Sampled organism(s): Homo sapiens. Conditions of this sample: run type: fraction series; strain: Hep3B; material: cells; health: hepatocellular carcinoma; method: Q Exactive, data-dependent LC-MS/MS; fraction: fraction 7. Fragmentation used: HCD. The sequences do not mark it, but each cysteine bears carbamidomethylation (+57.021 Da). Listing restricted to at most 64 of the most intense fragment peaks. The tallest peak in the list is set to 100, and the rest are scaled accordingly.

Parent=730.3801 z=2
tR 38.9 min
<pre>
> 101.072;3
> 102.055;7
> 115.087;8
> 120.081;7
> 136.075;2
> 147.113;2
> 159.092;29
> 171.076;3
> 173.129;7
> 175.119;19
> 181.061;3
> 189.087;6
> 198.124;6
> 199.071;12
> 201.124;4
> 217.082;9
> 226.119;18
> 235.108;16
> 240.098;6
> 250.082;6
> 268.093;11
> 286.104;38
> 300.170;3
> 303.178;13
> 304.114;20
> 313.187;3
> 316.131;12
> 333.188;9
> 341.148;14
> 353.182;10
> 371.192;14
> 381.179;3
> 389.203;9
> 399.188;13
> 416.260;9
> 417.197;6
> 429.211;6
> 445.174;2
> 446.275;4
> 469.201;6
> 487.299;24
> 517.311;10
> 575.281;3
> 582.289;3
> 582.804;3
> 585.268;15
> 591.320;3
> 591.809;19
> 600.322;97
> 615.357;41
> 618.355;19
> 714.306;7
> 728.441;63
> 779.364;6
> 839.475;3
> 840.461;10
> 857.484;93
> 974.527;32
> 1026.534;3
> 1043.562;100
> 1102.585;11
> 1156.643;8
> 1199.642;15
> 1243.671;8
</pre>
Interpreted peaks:
y1 +R: 175.119
y2 +Q: 303.178
y3 +L: 416.260
y4 +A: 487.299
y5 +Q: 615.357
y6 +L: 728.441
y7 +E: 857.484
y8 +W: 1043.562
y9 +L: 1156.643
y10 +S: 1243.671
b2 +ES: 217.082
b3 +S: 304.114
b4 +L: 417.197
y7-H2O: 839.475
y7-NH3: 840.461
y8-NH3: 1026.534
b2-H2O: 199.071
b3-H2O: 286.104
b4-H2O: 399.188
b5-H2O: 585.268
b6-H2O: 714.306
a1: 102.055
a2: 189.087
a4: 389.203
internal-SL-CO: 173.129
internal-SL: 201.124
internal-LW: 300.170
internal-LQA: 313.187
internal-WE: 316.131
internal-ELQ-H2O: 353.182
internal-ELQ: 371.192
internal-LWE: 429.211
Imm-Q: 101.072
Imm-W: 159.092
Likeliest peptide: ESSLWELQALQR, 99%
Bonds covered: 10 of 11 | Protein match: Nucleolar complex protein 4 homolog (NOC4L, Q9BVI4) | Position in protein: 432-443 | Protein's organism: Homo sapiens | Neutral mass: 1458.746 Da